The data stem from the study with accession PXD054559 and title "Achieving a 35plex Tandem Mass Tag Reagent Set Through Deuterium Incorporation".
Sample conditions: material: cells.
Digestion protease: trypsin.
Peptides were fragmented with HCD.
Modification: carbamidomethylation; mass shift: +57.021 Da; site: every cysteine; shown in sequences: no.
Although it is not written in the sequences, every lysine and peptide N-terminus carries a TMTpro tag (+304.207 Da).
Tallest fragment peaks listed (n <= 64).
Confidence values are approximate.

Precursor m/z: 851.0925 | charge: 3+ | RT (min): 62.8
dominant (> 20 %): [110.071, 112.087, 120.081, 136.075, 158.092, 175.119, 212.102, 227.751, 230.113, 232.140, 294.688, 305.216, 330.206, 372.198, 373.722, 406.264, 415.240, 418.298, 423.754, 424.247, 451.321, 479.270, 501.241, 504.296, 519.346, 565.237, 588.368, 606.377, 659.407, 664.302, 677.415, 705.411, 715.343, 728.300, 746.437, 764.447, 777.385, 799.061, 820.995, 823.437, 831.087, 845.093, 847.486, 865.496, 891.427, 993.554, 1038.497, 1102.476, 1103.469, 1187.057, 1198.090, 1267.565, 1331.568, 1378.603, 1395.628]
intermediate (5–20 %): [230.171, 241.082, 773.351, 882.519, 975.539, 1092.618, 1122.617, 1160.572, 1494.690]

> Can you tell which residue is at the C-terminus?
Arginine, R.

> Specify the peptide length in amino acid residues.
The peptide is 20 residues long.

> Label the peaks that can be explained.
b4 677.415, b3 606.377, y11-CH4SO 1267.565, b5 764.447, y1 175.119, b7 993.554, b5-H2O 746.437, b2 519.346, imm F 120.081, b3-H2O 588.368, y5-CH4SO 664.302, b6-H2O 847.486, tag ion 305.216, y8-CH4SO 1038.497, internal TQ 230.113, y12-CH4SO 1395.628, b1 406.264, y5 728.300, y11 1331.568, b6 865.496, y6-CH4SO 777.385, imm Y 136.075, internal TQ-H2O 212.102, b4-H2O 659.407, y1-NH3 158.092, y7-CH4SO 891.427, y4-CH4SO 501.241, y4 565.237, y3-CH4SO 372.198, imm R-NH3 112.087, y13-CH4SO 1494.690, b8 1092.618, b7-H2O 975.539

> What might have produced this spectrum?
TISASTQVQGGDFNLYENM(+15.99)R
Estimated confidence: 0.90

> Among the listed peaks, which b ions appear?
b1, b2, b3, b4, b5, b6, b7 and b8.

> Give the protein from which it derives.
Dihydropyrimidinase-related protein 5 (DPYSL5, Q9BPU6), residues 412 to 431.

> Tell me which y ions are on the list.
y1, y4, y5 and y11.

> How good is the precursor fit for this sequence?
Theory gives m/z 851.0854; the error is then +8.3 ppm.